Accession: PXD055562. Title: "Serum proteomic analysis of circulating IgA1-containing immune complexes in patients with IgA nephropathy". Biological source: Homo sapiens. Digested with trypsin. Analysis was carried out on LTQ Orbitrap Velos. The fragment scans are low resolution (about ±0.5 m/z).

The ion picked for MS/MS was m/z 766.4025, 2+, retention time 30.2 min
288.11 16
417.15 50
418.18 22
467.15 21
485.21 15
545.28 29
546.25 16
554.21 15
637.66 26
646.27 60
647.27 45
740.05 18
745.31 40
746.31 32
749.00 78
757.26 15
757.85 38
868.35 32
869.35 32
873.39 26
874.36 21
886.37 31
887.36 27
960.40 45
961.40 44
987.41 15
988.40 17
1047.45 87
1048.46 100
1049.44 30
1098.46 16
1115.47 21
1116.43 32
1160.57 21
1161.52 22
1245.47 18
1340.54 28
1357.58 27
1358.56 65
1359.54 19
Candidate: EELLSSQVTQELR
Posterior probability: 0.99
PTMs: none
Chemical formula: C64H110N18O25
Precursor error: +1.0 ppm
Protein: Apolipoprotein E (APOE, P02649)
Location: 67-79
Taxon: Homo sapiens
Measured neutral mass: 1530.790 Da
Termini: one end was not made by the enzyme
Residues whose order the peaks leave open: E1-L3
Matched peaks: y2 (288.11), y3 (417.15), b4-H2O (467.15), b4 (485.21), y4 (545.28), b5-H2O (554.21), y5 (646.27), y6 (745.31), parent-H2O++ (757.26), b8-H2O (868.35), b8-NH3 (869.35), y7 (873.39), b8 (886.37), y8 (960.40), b9 (987.41), y9 (1047.45), b10-NH3 (1098.46), b10 (1115.47), y10 (1160.57), b12-NH3 (1340.54), b12 (1357.58)